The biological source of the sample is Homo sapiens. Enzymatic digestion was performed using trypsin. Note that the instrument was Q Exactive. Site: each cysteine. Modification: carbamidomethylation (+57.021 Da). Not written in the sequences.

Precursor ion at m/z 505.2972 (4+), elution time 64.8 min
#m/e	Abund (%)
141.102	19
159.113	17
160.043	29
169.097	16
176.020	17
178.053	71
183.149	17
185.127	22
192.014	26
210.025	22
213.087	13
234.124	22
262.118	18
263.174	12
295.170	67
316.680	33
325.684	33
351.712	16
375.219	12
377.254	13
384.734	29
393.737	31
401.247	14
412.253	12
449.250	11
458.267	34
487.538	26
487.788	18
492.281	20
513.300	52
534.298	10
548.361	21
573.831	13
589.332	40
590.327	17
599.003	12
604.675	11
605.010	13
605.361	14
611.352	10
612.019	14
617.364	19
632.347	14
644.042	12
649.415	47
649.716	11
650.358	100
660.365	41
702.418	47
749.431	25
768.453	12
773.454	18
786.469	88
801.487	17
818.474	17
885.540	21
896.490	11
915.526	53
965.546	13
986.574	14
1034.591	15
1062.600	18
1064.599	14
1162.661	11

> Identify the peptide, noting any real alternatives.
#1 APIR(+10.01)PDIVNFVHTNLR(+10.01)K(+8.01): 99%

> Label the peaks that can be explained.
141.102: a2 | 169.097: b2 | 377.254: PIR(+10.01) internal | 384.734: y6-H2O++ | 393.737: y6++ | 487.538: y16++++ | 487.788: y16++++ isotope | 492.281: IR(+10.01)PD internal | 548.361: y4 | 573.831: y9++ | 589.332: PIR(+10.01)PD internal | 617.364: y15+++ | 649.415: y5 | 649.716: y16+++ | 660.365: b6 | 702.418: PIR(+10.01)PDI internal | 768.453: y6-H2O | 773.454: b7 | 786.469: y6 | 885.540: y7 | 965.546: y16-NH3++ | 986.574: b9